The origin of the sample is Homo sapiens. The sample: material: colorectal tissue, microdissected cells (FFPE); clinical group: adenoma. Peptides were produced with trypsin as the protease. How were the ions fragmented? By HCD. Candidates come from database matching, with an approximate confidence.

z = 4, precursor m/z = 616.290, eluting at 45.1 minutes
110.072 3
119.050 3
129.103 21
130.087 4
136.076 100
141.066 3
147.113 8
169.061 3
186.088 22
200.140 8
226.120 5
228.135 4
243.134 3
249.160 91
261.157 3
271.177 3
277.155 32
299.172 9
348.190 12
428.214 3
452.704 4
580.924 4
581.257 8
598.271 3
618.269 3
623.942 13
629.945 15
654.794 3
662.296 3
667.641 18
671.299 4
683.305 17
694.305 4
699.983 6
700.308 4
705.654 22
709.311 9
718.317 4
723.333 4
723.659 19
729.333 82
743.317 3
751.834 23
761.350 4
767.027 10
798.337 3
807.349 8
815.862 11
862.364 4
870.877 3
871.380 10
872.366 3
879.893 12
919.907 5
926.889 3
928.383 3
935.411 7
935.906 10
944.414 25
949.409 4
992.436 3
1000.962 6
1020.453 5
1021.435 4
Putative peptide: YLANIEQQHGNSGRNSESESNK
ID confidence: 99%
Modified residues: none
Formula: C99H156N34O40
Theoretical neutral mass: 2461.1218 Da
Backbone bonds with an ion: 13 of 21
Source protein: Nuclear pore complex protein Nup50 (NUP50, Q9UKX7)
Location: 193-214
Precursor neutral mass: 2461.131 Da
Order not fixed by the main ion series: N11-E19
Fragment matches: [(136.076, "imm(Y)"), (249.160, "a2"), (729.333, "y20+++"), (277.155, "b2"), (944.414, "y17++"), (751.834, "y14++"), (186.088, "AN internal"), (705.654, "b19+++"), (129.103, "y1-H2O"), (667.641, "y18+++"), (683.305, "y13++"), (629.945, "y17+++"), (879.893, "y16++"), (348.190, "b3"), (815.862, "y15++"), (935.906, "y17-NH3++"), (871.380, "y16-NH3++"), (767.027, "y21+++"), (299.172, "LAN internal"), (147.113, "y1"), (807.349, "y15-NH3++"), (200.140, "NI-CO internal"), (935.411, "y17-H2O++"), (1000.962, "y18++"), (130.087, "y1-NH3"), (228.135, "NI internal"), (654.794, "y12++"), (992.436, "y18-NH3++"), (743.317, "y14-NH3++"), (428.214, "ANIE internal"), (110.072, "imm(H)"), (261.157, "y2"), (243.134, "IE internal")]